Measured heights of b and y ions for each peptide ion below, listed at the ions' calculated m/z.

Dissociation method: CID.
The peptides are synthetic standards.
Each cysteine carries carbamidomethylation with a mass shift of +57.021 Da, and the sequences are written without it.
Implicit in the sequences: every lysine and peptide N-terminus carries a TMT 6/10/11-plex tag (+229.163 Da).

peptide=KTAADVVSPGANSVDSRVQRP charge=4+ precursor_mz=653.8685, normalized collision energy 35
272.172	2	y2
294.218	4	b1²⁺
344.742	7	b2²⁺
371.720	52	y6²⁺
380.260	13	b3²⁺
400.230	7	y3
415.779	9	b4²⁺
429.233	7	y7²⁺
461.576	4	y13³⁺
473.292	100	b5²⁺
490.587	7	y14³⁺
499.299	9	y4
522.283	17	y9²⁺
522.826	48	b6²⁺
556.632	9	y16³⁺
572.361	46	b7²⁺
579.305	9	y10²⁺
587.428	9	b1
614.823	7	y11²⁺
615.877	39	b8²⁺
618.654	28	y18³⁺
642.333	15	y19³⁺
643.334	15	y12²⁺
664.403	2	b9²⁺
691.860	33	y13²⁺
692.914	13	b10²⁺
705.392	7	b17³⁺
728.432	20	b11²⁺
735.376	28	y14²⁺
742.432	13	y6
781.101	4	b19³⁺
784.911	33	y15²⁺
828.970	7	b13²⁺
830.550	2	b4
833.134	4	b20³⁺
834.445	50	y16²⁺
857.459	2	y7
878.504	4	b14²⁺
891.958	7	y17²⁺
927.477	15	y18²⁺
936.017	33	b15²⁺
945.577	9	b5
956.527	2	y8
962.995	4	y19²⁺
1013.519	4	y20²⁺
1044.645	7	b6
1143.714	11	b7
1230.746	7	b8

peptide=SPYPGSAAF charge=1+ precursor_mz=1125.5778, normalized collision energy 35
317.202	3	b1
414.255	1	b2
549.267	100	y6
577.318	71	b3
674.371	2	b4
712.330	5	y7
731.393	13	b5
809.383	57	y8
818.425	34	b6
889.462	65	b7
960.499	80	b8

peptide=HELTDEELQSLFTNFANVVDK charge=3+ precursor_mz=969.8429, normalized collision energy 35
376.276	16	y1
413.219	1	b5²⁺
477.740	2	b6²⁺
491.303	18	y2
542.261	3	b7²⁺
590.371	39	y3
598.803	4	b8²⁺
609.356	1	b3
662.833	15	b9²⁺
689.440	10	y4
692.377	2	y10²⁺
706.349	11	b10²⁺
748.919	3	y11²⁺
762.891	7	b11²⁺
803.482	32	y5
825.430	4	b5
836.425	19	b12²⁺
856.464	4	y13²⁺
874.520	28	y6
886.949	7	b13²⁺
913.006	4	y14²⁺
943.970	18	b14²⁺
954.473	10	b6
1017.505	54	b15²⁺
1021.588	10	y7
1042.049	2	y16²⁺
1053.023	45	b16²⁺
1083.516	2	b7
1099.562	1	y17²⁺
1110.045	22	b17²⁺
1135.631	13	y8
1159.579	100	b18²⁺
1196.600	4	b8
1209.113	49	b19²⁺
1236.679	16	y9
1266.626	23	b20²⁺
1324.658	6	b9
1383.747	12	y10
1411.690	1	b10
1496.831	2	y11
1524.774	3	b11
1671.843	1	b12

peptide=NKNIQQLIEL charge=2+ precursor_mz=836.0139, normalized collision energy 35
528.832	9	b5²⁺
592.861	53	b6²⁺
615.371	1	y5
649.403	100	b7²⁺
701.471	3	b2
705.945	75	b8²⁺
770.467	82	b9²⁺
815.514	4	b3
928.598	7	b4
1056.657	10	b5
1184.715	4	b6
1297.799	3	b7
1410.883	1	b8

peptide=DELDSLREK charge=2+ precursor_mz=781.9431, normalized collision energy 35
345.197	12	b1
376.276	15	y1
431.271	31	y5²⁺
474.240	11	b2
488.785	3	y6²⁺
505.318	15	y2
529.788	3	b7²⁺
545.327	12	y7²⁺
587.324	7	b3
594.309	6	b8²⁺
609.848	100	y8²⁺
661.419	4	y3
702.351	93	b4
774.503	7	y4
789.383	3	b5
861.536	83	y5
902.467	2	b6
976.562	8	y6
1058.568	2	b7
1089.646	9	y7
1187.611	8	b8
1218.689	10	y8

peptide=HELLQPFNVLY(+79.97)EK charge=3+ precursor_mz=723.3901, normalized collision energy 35
248.639	2	b2²⁺
305.182	1	b3²⁺
361.724	3	b4²⁺
367.229	2	b1
376.276	54	y1
425.753	8	b5²⁺
431.220	20	y4²⁺
474.279	8	b6²⁺
480.754	7	y5²⁺
496.272	6	b2
505.318	38	y2
537.775	10	y6²⁺
547.813	9	b7²⁺
604.835	44	b8²⁺
609.356	20	b3
611.310	10	y7²⁺
654.369	87	b9²⁺
659.836	84	y8²⁺
710.911	100	b10²⁺
748.348	50	y3
780.407	4	y10²⁺
832.426	34	b11²⁺
836.949	4	y11²⁺
850.498	78	b5
861.432	71	y4
896.947	23	b12²⁺
901.471	5	y12²⁺
947.551	5	b6
960.500	17	y5
1074.543	7	y6
1094.620	6	b7
1208.662	3	b8
1221.612	1	y7
1307.731	8	b9
1318.665	4	y8

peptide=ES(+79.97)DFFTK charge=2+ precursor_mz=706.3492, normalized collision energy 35
359.213	18	b1
376.276	36	y1
386.234	1	y4²⁺
443.747	1	y5²⁺
477.323	27	y2
526.211	9	b2
527.246	1	y6²⁺
624.392	26	y3
641.238	53	b3
771.460	100	y4
788.307	14	b4
886.487	49	y5
935.375	13	b5
1036.423	6	b6
1053.486	7	y6

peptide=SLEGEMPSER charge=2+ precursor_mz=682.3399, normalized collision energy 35
304.162	1	y2
317.202	15	b1
374.668	1	y6²⁺
391.194	1	y3
430.286	13	b2
488.246	17	y4
559.329	43	b3
616.350	11	b4
619.287	80	y5
745.393	100	b5
748.329	3	y6
805.351	50	y7
876.433	67	b6
934.393	17	y8
973.486	1	b7
1047.478	16	y9
1060.518	5	b8
1189.561	24	b9